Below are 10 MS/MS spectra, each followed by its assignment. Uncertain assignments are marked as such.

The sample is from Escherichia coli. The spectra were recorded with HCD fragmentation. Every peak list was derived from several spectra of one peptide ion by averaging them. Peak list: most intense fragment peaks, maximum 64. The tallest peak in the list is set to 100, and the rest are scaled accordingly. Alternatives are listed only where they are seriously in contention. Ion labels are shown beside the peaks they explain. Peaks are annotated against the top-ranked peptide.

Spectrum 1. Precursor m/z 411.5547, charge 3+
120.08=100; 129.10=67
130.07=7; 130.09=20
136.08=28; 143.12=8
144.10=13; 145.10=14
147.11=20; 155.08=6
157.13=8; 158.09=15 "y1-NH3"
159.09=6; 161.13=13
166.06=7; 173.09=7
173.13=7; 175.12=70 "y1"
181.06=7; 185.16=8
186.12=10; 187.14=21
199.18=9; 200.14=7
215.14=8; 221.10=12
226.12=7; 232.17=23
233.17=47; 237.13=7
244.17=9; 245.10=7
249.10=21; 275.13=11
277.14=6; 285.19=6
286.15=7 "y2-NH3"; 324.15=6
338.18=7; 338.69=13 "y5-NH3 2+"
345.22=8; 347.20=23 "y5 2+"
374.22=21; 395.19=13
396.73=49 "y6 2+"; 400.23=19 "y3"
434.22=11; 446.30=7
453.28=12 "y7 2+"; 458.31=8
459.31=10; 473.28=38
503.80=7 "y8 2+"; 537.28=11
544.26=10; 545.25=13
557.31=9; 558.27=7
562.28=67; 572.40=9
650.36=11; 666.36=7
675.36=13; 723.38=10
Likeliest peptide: Q[-17.0265]DTIVHRPQR
Reliability: very strong, 99%
Mods: cyclisation to pyroglutamate on Q1; Chemical formula: C52H85N19O16; Calculated monoisotopic mass: 1231.6422 Da; Bond coverage: 6 of 9; Protein match: Ribosome rescue factor SmrB (smrB, P0A8B2)

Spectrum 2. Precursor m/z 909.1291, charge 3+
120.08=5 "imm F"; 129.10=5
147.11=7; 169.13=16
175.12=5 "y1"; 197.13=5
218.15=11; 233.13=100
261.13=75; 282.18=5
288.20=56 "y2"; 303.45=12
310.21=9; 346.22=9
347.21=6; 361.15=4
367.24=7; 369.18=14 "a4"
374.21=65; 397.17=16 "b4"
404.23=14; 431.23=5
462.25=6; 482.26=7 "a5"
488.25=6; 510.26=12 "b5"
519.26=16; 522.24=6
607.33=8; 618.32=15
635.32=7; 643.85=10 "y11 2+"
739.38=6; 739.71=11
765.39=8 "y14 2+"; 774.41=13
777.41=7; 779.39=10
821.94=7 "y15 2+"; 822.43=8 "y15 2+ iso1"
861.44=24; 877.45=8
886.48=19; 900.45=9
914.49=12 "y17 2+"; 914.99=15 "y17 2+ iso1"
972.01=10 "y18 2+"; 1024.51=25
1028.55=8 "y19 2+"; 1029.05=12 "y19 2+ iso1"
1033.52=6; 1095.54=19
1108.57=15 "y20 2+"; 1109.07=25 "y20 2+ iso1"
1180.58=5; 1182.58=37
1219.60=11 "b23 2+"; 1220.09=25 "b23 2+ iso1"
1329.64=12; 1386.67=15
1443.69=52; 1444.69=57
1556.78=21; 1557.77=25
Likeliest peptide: Q[-17.0265]GDLIC[+57.0215]LDGKLGADGNALFRQPDLR
Reliability: strong, 90%
Mods: cyclisation to pyroglutamate on Q1 and carbamidomethylation on C6; Chemical formula: C117H189N35O38S; Calculated monoisotopic mass: 2724.3653 Da; Bond coverage: 10 of 24; Protein match: Succinate--CoA ligase [ADP-forming] subunit beta (sucC, P0A836)

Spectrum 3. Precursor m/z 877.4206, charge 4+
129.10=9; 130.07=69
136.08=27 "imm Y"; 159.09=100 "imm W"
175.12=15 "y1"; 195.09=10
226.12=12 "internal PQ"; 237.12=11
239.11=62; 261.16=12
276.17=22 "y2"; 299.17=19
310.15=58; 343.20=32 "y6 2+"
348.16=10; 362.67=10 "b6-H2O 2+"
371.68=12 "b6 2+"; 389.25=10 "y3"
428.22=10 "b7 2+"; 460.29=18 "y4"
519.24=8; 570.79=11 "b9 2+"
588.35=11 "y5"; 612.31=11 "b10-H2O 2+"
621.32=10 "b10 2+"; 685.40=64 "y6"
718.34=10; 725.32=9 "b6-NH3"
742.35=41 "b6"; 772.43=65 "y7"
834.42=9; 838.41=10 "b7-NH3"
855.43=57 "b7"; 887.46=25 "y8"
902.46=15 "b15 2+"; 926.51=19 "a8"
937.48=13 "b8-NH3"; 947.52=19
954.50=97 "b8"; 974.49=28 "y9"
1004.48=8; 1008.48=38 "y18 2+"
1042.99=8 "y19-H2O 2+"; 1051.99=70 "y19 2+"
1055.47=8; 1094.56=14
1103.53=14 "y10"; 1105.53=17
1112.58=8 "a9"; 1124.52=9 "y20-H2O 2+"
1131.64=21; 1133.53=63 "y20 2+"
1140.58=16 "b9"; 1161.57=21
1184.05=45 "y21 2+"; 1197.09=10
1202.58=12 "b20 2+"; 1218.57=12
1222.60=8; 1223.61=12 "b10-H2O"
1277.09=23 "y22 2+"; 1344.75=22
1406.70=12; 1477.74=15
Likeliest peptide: QLNRDDIVWTYSGVRPLC[+57.0215]DDESDSPQAITR
Reliability: very strong, 99%
Mods: carbamidomethylation on C18; Chemical formula: C148H232N44O53S; Calculated monoisotopic mass: 3505.6532 Da; Bond coverage: 18 of 29

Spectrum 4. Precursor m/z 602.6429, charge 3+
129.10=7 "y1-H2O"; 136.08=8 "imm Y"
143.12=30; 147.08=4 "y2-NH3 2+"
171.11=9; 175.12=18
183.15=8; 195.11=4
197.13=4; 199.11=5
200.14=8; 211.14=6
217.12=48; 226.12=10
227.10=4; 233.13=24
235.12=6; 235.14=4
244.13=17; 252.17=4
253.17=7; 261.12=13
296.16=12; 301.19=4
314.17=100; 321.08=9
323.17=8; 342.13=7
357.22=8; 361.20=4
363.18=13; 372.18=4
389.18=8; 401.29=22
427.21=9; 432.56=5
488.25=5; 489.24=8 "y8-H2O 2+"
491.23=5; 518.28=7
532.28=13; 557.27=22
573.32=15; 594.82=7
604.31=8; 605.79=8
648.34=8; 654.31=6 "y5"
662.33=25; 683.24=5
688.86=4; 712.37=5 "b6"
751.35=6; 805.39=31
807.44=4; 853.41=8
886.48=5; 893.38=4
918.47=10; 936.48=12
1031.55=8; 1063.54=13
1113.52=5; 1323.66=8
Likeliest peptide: QRGELQVNNLSEQYK
Reliability: weak, 60%

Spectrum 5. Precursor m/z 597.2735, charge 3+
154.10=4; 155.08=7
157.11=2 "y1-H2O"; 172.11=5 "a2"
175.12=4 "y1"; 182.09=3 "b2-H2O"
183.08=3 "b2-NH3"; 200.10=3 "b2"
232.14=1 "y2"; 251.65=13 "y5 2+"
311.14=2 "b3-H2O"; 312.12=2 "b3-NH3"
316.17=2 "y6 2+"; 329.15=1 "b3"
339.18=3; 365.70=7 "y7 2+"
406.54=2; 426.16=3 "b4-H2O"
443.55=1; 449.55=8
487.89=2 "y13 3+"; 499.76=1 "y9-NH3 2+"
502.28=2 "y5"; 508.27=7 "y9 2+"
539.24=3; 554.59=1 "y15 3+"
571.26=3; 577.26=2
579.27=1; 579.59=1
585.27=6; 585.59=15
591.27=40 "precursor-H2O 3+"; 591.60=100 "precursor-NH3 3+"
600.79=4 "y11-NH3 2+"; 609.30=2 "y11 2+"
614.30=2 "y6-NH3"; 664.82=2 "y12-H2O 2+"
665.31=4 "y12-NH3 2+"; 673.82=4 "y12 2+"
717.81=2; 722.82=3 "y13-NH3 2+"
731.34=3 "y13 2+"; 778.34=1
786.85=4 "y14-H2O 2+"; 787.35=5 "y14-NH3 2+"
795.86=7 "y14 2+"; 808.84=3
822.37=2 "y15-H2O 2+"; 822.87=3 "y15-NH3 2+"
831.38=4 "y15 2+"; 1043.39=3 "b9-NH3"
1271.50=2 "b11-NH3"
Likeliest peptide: QAEDESDREVEGGRGR
Reliability: very strong, 99%
Mods: none; Chemical formula: C68H112N26O31; Calculated monoisotopic mass: 1788.7987 Da; Bond coverage: 11 of 15; Protein match: Translation initiation factor IF-2 (infB, P0A705)

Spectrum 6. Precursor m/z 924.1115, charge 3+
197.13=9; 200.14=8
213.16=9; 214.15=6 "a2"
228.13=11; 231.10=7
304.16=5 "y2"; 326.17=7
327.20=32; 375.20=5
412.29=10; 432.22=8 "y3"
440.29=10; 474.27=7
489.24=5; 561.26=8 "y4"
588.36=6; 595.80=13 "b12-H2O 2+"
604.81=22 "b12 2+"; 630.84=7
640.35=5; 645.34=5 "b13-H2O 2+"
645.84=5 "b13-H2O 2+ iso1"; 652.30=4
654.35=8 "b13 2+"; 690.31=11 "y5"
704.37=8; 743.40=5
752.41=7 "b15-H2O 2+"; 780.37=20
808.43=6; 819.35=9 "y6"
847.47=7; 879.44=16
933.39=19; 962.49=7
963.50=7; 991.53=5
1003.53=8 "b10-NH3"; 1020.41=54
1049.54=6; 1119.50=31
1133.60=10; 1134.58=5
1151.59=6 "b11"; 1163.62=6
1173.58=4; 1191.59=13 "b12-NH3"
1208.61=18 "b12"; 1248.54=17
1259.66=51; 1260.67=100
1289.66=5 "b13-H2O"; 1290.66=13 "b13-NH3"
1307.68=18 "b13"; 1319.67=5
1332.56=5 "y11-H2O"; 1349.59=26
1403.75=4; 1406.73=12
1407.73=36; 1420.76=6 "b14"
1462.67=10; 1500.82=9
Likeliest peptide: QLAAVAHSLEMGVLTEVSN[+0.9840]EEEQER
Reliability: weak, 60%
Could also be: Q[+0.9840]LAAVAHSLEMGVLTEVSNEEEQER [very weak, 30%]
Same sequence; the site is what is uncertain.
Protein match: Tryptophan biosynthesis protein TrpCF (trpC, P00909)

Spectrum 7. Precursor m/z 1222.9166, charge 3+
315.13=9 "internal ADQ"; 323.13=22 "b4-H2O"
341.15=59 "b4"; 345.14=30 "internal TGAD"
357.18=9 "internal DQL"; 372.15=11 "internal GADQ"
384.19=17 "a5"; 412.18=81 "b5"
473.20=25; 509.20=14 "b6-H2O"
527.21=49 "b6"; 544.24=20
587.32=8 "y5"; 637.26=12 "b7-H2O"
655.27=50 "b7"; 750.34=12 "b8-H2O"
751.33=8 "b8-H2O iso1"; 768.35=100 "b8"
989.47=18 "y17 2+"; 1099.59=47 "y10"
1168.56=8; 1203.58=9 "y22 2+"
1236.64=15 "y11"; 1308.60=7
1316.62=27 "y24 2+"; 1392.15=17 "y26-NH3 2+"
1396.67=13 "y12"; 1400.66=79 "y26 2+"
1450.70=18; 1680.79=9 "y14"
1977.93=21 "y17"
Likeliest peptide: Q[-17.0265]ATGADQLVPAPEAGATQPAEFHC[+57.0215]HPSNTINALNR
Reliability: strong, 90%
Mods: cyclisation to pyroglutamate on Q1 and carbamidomethylation on C24; Chemical formula: C156H240N48O53S; Calculated monoisotopic mass: 3665.7281 Da; Bond coverage: 14 of 34; Protein match: Low-affinity inorganic phosphate transporter PitA (pitA, P0AFJ7)

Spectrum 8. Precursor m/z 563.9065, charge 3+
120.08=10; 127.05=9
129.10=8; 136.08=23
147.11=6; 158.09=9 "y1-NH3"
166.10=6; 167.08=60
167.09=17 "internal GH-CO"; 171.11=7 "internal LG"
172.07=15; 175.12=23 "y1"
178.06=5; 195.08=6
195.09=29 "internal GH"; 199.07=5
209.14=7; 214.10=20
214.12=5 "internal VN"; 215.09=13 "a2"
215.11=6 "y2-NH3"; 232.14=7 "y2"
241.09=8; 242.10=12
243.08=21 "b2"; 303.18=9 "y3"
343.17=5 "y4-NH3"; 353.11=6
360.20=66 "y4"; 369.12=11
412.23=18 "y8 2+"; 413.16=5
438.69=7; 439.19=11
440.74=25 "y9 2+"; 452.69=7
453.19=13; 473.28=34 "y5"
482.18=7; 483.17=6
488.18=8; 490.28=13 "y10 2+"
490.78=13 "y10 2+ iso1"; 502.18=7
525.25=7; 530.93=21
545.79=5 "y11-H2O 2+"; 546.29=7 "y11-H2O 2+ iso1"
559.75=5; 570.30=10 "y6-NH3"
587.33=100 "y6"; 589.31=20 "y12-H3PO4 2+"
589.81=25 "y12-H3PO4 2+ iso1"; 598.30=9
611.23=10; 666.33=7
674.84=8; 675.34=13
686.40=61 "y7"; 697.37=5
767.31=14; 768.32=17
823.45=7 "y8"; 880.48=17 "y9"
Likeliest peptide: Q[-17.0265]MGN[+0.9840]S[+79.9663]EVGHVNLGAGR
Reliability: very strong, 99%
Mods: cyclisation to pyroglutamate on Q1, deamidation on N4 and phosphorylation on S5; Chemical formula: C65H105N22O27PS; Calculated monoisotopic mass: 1688.6978 Da; Bond coverage: 11 of 15; Protein match: 2,3-bisphosphoglycerate-independent phosphoglycerate mutase (gpmI, P37689)

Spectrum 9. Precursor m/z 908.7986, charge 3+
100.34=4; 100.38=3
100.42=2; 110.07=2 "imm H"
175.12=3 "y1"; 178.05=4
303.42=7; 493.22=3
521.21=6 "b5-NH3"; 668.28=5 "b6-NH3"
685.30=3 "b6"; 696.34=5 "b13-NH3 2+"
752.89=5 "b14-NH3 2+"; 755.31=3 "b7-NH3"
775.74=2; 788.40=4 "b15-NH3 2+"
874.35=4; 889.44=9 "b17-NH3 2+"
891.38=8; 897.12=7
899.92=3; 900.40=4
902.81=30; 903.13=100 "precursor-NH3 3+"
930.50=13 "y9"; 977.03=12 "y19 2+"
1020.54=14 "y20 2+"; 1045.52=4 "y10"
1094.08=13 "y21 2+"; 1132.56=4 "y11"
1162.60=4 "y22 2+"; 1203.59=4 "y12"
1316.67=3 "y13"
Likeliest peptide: QGNTHFSPGQRVVLASN[+0.9840]GSQVTVSPR
Reliability: strong, 90%
Mods: deamidation on N17; Chemical formula: C115H186N38O39; Calculated monoisotopic mass: 2723.3739 Da; Bond coverage: 10 of 25

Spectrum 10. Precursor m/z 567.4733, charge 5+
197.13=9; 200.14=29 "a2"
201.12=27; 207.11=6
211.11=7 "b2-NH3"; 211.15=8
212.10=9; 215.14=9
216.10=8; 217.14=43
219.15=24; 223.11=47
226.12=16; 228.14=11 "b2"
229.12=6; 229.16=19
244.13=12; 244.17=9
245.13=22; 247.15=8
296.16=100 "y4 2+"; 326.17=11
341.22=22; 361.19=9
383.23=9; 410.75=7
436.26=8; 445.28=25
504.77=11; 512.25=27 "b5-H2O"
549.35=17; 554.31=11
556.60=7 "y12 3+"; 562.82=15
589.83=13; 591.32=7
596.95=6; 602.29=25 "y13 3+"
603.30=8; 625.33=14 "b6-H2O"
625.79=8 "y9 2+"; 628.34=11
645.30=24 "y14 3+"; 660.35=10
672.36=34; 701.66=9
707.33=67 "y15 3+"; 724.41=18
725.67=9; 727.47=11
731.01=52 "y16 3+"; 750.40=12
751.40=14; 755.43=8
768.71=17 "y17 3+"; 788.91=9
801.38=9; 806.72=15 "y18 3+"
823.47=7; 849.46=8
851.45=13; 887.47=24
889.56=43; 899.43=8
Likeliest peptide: QVSTNLAWEHNRFPWNFDMRER
Reliability: strong, 90%
Mods: none; Chemical formula: C126H181N39O35S; Calculated monoisotopic mass: 2832.3303 Da; Bond coverage: 10 of 21; Protein match: Agmatinase (speB, P60651)